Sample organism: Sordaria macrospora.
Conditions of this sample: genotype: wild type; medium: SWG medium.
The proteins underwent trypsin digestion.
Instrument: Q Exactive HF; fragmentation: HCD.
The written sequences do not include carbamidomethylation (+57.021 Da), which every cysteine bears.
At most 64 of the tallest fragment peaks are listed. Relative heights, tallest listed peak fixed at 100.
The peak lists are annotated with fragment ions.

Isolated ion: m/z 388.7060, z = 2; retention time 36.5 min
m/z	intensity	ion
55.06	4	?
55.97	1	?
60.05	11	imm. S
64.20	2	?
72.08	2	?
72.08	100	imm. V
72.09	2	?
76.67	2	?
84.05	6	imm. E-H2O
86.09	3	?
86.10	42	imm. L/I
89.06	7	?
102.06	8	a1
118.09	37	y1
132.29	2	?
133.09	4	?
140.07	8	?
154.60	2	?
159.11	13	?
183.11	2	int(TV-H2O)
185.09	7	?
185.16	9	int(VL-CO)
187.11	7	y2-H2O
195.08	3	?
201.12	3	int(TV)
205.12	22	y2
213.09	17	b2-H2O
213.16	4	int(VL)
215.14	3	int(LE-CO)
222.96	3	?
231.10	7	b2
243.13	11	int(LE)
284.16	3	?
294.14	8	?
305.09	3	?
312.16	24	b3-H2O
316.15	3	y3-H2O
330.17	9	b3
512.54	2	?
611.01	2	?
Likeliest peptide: ETVLESV - probable
Mods: none
Matched intensity: 80%
Bonds covered: 4 of 6
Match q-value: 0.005
Observed mass: 775.397 Da
Order not shown by the fragments: E1-T2, L4-E5